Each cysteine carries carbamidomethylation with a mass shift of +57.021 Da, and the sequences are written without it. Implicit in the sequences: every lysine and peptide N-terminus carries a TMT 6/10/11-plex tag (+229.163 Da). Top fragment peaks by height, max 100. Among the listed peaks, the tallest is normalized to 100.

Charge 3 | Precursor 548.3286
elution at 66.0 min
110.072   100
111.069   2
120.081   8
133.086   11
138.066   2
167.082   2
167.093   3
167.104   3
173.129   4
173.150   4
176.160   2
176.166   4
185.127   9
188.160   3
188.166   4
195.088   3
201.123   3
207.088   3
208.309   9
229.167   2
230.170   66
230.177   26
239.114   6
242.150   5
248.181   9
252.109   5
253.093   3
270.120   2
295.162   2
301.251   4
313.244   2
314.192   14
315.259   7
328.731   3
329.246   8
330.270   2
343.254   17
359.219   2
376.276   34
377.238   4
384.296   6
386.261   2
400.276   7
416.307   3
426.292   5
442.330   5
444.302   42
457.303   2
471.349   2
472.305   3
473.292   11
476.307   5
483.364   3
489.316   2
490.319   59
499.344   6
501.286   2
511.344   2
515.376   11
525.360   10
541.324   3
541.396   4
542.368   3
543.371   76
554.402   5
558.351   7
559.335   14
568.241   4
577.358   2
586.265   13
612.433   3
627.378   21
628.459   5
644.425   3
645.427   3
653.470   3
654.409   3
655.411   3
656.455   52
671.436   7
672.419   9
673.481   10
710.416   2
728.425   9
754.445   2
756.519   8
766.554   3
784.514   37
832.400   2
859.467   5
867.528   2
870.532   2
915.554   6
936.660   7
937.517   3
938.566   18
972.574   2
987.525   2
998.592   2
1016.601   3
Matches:
- LTVLQMTHNK (0.99)
Modifications: only the fixed ones; Calculated monoisotopic mass: 1641.9642 Da; Backbone bonds with an ion: 9 of 9; Protein match: Optineurin (OPTN, Q96CV9); Measured neutral mass: 1641.964 Da
Ions assigned: 110.072 imm H, 173.129 TV-CO internal, 201.123 TV internal, 230.170 whole tag, 239.114 TH internal, 242.150 LQ internal, 252.109 HN internal, 314.192 y3(2+), 315.259 a1, 343.254 b1, 376.276 y1, 416.307 a2, 426.292 b2-H2O, 444.302 b2, 472.305 y2-H2O, 473.292 y2-NH3, 490.319 y2, 515.376 a3, 525.360 b3-H2O, 543.371 b3, 627.378 y3, 628.459 a4, 656.455 b4, 710.416 y4-H2O, 728.425 y4, 756.519 a5, 784.514 b5, 859.467 y5, 915.554 b6, 987.525 y6, 998.592 b7-H2O, 1016.601 b7

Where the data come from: Sample from Homo sapiens. Conditions of this sample: run type: fraction series; material: cells; fraction: 8. The protease used was trypsin. MS2 spectra: HCD, acquired on Q Exactive HF.